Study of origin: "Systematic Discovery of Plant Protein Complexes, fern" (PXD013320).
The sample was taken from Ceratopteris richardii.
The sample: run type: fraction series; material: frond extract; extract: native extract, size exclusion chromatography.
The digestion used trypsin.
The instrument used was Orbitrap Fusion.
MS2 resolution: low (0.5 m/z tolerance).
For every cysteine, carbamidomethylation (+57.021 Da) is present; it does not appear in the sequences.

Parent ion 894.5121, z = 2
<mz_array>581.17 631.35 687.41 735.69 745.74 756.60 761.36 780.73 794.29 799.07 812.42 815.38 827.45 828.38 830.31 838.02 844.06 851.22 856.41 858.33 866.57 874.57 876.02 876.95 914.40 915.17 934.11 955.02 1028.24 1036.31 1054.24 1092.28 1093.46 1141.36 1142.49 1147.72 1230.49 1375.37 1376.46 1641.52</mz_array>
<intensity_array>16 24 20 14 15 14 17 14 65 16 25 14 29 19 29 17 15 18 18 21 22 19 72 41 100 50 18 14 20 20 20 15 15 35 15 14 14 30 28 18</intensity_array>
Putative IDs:
#1 VSLIYANISPEDILLK (confidence 90%)
PTMs: none; Intensity explained: 25%; Protein: NADH-cytochrome b5 reductase (KP509_30G022700, A0A8T2R0T0); Organism: Ceratopteris richardii
Peak assignments:
761.36,b7
827.45,y7
828.38,y7 isotope
856.41,b8-H2O
874.57,b8
914.40,y8
1141.36,y10
1142.49,y10 isotope